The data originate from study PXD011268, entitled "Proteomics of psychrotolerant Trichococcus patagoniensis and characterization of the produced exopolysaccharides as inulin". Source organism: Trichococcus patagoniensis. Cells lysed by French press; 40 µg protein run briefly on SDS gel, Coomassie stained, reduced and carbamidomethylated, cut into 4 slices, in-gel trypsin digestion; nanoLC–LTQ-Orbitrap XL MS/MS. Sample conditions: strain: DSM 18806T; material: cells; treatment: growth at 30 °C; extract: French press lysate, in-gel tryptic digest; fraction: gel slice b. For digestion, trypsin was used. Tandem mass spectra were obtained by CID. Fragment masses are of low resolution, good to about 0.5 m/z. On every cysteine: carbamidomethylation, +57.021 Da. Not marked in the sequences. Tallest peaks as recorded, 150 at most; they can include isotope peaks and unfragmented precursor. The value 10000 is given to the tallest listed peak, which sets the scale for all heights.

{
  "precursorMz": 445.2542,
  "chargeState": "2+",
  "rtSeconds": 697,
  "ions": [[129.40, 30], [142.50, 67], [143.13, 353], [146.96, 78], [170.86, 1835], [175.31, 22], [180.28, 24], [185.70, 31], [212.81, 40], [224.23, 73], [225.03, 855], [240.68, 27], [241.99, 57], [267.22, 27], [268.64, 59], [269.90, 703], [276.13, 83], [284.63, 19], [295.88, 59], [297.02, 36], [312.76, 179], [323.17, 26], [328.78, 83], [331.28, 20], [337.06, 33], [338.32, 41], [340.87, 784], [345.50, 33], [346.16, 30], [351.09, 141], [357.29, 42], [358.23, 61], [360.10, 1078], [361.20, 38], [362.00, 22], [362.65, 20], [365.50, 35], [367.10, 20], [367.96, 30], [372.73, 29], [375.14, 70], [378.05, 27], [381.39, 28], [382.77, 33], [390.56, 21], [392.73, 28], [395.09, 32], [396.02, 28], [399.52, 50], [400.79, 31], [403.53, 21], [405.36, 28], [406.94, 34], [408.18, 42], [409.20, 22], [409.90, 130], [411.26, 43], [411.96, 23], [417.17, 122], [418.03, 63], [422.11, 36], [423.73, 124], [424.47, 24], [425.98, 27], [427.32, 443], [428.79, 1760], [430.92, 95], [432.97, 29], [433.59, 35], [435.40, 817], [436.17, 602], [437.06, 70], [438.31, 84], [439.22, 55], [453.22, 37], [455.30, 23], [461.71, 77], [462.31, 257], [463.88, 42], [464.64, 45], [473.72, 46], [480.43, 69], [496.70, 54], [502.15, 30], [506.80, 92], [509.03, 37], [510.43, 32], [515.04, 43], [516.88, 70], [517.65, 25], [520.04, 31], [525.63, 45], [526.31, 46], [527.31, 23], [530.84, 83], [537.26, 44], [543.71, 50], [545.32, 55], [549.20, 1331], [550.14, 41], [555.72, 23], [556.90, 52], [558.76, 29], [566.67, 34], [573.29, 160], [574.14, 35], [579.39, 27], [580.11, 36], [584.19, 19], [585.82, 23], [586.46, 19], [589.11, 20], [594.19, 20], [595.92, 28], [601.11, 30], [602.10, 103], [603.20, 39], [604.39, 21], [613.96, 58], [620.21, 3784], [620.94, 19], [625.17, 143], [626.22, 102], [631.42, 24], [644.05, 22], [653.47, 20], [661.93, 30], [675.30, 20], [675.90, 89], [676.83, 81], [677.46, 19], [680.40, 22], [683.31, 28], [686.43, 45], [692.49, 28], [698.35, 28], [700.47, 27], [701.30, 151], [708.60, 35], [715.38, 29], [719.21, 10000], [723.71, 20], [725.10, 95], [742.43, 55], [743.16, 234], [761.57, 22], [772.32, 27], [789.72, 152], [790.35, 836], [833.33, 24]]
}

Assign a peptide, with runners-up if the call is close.
VAVASSVEK (firm)

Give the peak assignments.
a2 at 143.13; b2 at 170.86; b3 at 269.90; b4 at 340.87; y7(2+) at 360.10; y4 at 462.31; y5 at 549.20; y5 iso1 at 550.14; y6 at 620.21; y7 at 719.21; b8 at 743.16; y8 at 790.35

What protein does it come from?
serine-type D-Ala-D-Ala carboxypeptidase (C8U37_1134, A0A2T5IIE6), residues 408 to 416.

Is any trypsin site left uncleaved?
Missed cleavages: none.

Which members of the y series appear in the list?
y4, y5, y6, y7 and y8.